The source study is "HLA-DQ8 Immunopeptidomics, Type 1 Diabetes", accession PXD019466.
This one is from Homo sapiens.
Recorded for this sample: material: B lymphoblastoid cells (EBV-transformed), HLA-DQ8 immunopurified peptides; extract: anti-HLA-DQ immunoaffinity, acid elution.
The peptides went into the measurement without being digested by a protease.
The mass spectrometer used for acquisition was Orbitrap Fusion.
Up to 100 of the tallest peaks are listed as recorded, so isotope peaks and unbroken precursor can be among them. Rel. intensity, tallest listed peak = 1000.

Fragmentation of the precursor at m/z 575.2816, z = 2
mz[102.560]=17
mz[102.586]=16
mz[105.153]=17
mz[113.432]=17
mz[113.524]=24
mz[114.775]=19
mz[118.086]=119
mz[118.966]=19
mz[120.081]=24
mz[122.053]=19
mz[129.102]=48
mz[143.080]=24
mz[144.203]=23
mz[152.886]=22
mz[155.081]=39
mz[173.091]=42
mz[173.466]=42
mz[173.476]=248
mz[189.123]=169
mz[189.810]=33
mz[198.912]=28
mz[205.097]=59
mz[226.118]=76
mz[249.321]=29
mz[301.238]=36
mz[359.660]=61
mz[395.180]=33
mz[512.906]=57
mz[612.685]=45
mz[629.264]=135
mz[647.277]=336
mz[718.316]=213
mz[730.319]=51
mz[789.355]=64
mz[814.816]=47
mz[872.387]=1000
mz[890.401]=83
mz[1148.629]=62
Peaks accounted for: 118.086 y1 +V; 189.123 y2 +A; 205.097 b2 +FG; 647.277 b8; 718.316 b9 +A; 789.355 b10 +A; 890.401 b11 +T; 629.264 b8-H2O; 872.387 b11-H2O; 143.080 internal AA; 155.081 internal AT-H2O; 173.091 internal AT; 120.081 imm F
Potential peptides:
#1 FGGDGAAAAATAAV | 99%
Formula: C49H76N14O18
Explained intensity: 68%
Cleavages seen: 7 of 13
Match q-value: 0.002
From protein: Heterogeneous nuclear ribonucleoprotein D0 (HNRNPD, Q14103)